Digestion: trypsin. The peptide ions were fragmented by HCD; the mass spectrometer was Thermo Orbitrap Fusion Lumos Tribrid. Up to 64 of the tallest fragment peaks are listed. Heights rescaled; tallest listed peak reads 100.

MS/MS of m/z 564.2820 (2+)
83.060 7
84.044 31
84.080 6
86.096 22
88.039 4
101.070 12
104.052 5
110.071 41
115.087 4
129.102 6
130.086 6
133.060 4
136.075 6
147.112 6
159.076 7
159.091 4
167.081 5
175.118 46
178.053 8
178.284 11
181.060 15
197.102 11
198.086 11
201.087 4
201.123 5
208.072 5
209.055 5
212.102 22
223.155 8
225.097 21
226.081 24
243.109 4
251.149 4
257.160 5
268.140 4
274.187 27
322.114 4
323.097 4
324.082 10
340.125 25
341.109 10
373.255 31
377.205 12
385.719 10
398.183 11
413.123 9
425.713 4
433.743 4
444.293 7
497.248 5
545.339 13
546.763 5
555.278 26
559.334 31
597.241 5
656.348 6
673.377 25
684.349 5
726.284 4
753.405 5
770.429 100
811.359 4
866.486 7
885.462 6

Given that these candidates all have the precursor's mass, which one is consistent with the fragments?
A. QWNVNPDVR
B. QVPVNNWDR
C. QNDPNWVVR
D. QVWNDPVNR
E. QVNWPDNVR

Select C (QNDPNWVVR). b and y ion matches: 2 for A, 1 for B, 9 for C, 1 for D and 2 for E.

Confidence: 0.99
Peak labels: 84.044 Imm-Q-NH3, 88.039 Imm-D, 101.070 a1, 159.091 Imm-W, 175.118 y1, 212.102 internal PN, 225.097 b2-H2O, 226.081 b2-NH3, 243.109 b2, 257.160 y2-NH3, 274.187 y2, 340.125 b3-H2O, 341.109 b3-NH3, 373.255 y3, 377.205 y6-NH3^2+, 385.719 y6^2+, 398.183 internal PNW, 497.248 internal PNWV, 555.278 parent-H2O^2+, 559.334 y4, 656.348 y5-NH3, 673.377 y5, 753.405 y6-NH3, 770.429 y6, 885.462 y7